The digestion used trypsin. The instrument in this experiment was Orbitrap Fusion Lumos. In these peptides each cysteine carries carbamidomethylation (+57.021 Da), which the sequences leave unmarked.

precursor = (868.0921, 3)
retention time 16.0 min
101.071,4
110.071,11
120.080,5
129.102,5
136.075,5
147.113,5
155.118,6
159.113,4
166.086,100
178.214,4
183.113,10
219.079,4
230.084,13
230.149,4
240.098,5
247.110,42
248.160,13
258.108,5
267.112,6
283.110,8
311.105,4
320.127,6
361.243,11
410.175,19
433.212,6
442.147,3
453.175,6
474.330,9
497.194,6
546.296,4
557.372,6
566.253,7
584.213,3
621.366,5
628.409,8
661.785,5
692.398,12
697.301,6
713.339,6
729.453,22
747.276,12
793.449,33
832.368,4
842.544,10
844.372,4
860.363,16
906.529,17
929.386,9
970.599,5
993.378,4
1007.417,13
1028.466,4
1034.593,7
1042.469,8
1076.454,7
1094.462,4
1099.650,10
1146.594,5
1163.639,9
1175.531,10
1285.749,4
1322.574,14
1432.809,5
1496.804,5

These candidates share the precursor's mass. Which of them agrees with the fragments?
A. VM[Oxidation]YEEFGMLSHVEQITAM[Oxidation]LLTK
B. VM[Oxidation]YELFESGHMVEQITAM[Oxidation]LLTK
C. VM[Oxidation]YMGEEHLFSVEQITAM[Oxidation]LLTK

VM[Oxidation]YMGEEHLFSVEQITAM[Oxidation]LLTK, choice C. Number of matched b and y ions: 12 for A, 12 for B and 15 for C.

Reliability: confident, 99%
Assignments: {"101.071": "immonium Q", "110.071": "immonium H", "120.080": "immonium F", "129.102": "y1-H2O", "136.075": "immonium Y", "147.113": "y1", "183.113": "b2-CH4SO", "230.149": "y2-H2O", "247.110": "b2", "248.160": "y2", "320.127": "int. TAM[Oxidation]", "361.243": "y3", "410.175": "b3", "433.212": "int. ITAM[Oxidation]", "442.147": "int. M[Oxidation]YM", "453.175": "int. GEEH", "474.330": "y4", "497.194": "b8++", "621.366": "y5", "661.785": "b11-H2O++", "692.398": "y6", "729.453": "y7-CH4SO", "793.449": "y7", "906.529": "y8", "929.386": "b8-CH4SO", "970.599": "y9-CH4SO", "993.378": "b8", "1034.593": "y9", "1042.469": "b9-CH4SO", "1146.594": "y10-NH3", "1163.639": "y10", "1322.574": "b11-H2O", "1432.809": "y13-CH4SO", "1496.804": "y13"}